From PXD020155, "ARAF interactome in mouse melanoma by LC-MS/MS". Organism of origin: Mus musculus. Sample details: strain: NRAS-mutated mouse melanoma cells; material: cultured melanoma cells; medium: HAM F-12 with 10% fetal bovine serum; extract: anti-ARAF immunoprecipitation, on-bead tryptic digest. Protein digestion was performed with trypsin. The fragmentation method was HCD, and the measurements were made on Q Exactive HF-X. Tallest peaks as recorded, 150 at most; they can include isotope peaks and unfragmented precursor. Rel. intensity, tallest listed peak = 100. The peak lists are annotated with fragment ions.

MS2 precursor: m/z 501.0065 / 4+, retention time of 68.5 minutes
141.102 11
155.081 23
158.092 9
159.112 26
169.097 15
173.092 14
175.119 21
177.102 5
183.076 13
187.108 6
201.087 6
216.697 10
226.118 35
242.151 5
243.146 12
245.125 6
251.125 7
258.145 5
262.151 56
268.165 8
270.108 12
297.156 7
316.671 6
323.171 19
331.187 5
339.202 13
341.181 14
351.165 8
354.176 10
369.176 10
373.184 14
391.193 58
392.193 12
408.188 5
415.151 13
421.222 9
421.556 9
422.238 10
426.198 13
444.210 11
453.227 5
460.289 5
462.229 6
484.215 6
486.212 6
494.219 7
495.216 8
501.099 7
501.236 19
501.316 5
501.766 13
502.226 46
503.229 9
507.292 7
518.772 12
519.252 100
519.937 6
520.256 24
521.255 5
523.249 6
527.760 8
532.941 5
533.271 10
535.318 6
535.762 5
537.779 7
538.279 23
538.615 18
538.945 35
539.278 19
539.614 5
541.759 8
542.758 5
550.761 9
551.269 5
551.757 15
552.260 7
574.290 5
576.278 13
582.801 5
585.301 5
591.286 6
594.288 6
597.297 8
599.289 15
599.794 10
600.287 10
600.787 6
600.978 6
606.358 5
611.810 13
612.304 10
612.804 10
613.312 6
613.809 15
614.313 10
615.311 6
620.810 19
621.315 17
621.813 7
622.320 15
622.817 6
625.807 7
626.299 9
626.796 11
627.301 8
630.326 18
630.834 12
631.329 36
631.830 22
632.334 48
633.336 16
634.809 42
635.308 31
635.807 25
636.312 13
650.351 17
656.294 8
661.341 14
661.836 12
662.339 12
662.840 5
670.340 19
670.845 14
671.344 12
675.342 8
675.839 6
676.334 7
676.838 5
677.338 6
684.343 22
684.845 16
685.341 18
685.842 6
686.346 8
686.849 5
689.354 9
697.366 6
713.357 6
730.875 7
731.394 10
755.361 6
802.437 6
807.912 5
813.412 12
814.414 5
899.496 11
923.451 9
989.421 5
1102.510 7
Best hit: unassigned
Observed mass: 1999.997 Da